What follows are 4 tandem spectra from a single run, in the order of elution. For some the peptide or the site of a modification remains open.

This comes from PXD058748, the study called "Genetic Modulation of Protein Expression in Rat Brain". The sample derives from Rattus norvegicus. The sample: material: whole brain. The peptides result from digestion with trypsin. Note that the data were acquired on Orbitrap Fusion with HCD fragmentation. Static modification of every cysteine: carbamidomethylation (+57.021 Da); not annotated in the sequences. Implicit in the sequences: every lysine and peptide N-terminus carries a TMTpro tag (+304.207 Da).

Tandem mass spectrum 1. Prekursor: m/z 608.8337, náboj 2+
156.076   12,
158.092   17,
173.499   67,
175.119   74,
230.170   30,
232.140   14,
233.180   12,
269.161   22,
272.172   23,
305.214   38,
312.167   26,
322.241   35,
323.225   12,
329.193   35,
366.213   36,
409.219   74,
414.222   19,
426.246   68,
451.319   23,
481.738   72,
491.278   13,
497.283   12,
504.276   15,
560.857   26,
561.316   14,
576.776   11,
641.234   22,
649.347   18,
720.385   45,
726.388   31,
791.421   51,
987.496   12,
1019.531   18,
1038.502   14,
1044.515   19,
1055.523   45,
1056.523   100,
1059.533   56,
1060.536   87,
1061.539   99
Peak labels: 175.119: y1 | 232.140: y2 | 329.193: y3 | 426.246: y4 | 497.283: y5 | 726.388: y8 | 491.278: b2 | 649.347: b4 | 720.385: b5 | 791.421: b6 | 158.092: y1-NH3 | 312.167: y3-NH3 | 409.219: y4-NH3 | 305.214: whole tag
Peptide matches:
1. GEGTAAPPGR	0.99
Explained intensity: 36%
Taxon: Rattus norvegicus
Precursor neutral mass: 1215.653 Da

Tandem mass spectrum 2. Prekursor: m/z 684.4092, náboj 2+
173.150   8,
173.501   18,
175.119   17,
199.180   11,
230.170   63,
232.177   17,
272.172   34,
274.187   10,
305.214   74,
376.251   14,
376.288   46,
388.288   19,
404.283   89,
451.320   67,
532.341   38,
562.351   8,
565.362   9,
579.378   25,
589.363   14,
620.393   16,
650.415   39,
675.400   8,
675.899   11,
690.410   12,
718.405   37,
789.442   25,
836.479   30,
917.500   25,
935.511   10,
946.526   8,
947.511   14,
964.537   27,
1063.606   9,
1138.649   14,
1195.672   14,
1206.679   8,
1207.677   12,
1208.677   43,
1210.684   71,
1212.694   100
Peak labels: 451.320: y1 | 579.378: y2 | 650.415: y3 | 836.479: y5 | 964.537: y6 | 404.283: b1 | 532.341: b2 | 589.363: b3 | 718.405: b4 | 789.442: b5 | 917.500: b6 | 562.351: y2-NH3 | 946.526: y6-H2O | 947.511: y6-NH3 | 376.288: a1 | 690.410: a4 | 675.400: precursor-H2O²⁺ | 675.899: precursor-NH3²⁺ | 305.214: whole tag
Peptide matches:
1. VQGEAQK	0.90
Explained intensity: 54%
Precursor neutral mass: 1366.804 Da

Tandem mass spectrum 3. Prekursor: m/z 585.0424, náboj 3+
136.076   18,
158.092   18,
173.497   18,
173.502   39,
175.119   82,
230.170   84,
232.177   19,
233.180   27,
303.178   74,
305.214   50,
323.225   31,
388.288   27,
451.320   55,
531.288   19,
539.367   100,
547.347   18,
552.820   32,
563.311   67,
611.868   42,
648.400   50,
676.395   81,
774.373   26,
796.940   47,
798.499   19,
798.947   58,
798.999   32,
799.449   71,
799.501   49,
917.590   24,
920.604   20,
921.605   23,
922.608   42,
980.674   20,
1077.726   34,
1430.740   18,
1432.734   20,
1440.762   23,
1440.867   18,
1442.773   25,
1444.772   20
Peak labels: 451.320: y1 | 980.674: y3 | 1077.726: y4 | 539.367: y4²⁺ | 563.311: b4 | 676.395: b5 | 648.400: a5 | 305.214: whole tag
Peptide matches:
1. GGSGLPPKK	0.70
Precursor neutral mass: 1752.105 Da

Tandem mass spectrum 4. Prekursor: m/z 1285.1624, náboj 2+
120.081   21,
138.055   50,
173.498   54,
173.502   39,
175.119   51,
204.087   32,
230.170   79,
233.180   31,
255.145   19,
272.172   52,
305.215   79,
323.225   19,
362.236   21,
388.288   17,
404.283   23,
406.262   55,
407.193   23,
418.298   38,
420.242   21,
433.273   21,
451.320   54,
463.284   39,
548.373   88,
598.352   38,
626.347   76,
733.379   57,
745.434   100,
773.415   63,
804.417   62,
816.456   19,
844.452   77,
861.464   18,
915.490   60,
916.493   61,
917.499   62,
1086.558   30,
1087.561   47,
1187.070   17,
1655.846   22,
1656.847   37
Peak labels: 175.119: y1 | 272.172: y2 | 745.434: y6 | 1086.558: y9 | 406.262: b1 | 463.284: b2 | 626.347: b3 | 773.415: b4 | 844.452: b5 | 915.490: b6 | 255.145: y2-NH3 | 598.352: a3 | 816.456: a5 | 120.081: imm(F) | 305.215: whole tag | 916.493: b6+i | 917.499: b6+2i
Peptide matches:
1. TGYFAAPTQLEPEDQFVVPR	0.98
Explained intensity: 51%
Taxon: Rattus norvegicus
Precursor neutral mass: 2568.310 Da